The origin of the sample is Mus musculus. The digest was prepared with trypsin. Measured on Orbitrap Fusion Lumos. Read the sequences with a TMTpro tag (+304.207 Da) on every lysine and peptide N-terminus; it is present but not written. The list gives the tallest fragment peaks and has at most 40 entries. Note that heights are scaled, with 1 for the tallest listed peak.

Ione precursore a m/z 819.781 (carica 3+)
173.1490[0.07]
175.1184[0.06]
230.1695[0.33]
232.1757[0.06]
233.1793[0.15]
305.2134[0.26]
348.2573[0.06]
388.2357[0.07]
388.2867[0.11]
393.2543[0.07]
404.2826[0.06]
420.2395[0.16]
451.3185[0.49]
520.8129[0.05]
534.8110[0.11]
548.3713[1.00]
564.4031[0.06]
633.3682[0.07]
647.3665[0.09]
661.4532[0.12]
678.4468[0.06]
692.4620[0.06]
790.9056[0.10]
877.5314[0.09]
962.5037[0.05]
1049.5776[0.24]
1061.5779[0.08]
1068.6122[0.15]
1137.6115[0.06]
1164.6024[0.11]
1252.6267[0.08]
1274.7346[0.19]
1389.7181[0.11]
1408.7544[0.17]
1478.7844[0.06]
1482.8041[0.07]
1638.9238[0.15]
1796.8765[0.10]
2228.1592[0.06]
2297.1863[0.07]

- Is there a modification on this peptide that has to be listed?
  Yes. What should be reported: deamidation on N7.

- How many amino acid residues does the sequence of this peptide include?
  Residue count: 14.

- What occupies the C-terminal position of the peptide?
  K = lysine.

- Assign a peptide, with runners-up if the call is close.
  1. DSKEPQN[+0.9840]GDSELPK	99%

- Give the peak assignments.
  305.2134 is cleaved tag | 420.2395 is b1+ | 451.3185 is y1+ | 534.8110 is b4++ | 548.3713 is y2+ | 647.3665 is b6++ | 661.4532 is y3+ | 790.9056 is b9++ | 877.5314 is y5+ | 1049.5776 is y7+ | 1068.6122 is b4+ | 1164.6024 is y8+ | 1389.7181 is y10+ | 1408.7544 is b7+ | 1796.8765 is b11+

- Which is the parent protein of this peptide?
  Heat shock 70 kDa protein 13 (Hspa13, Q8BM72), residues 317 to 330.

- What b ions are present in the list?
  b1, b4, b6, b7, b9 and b11.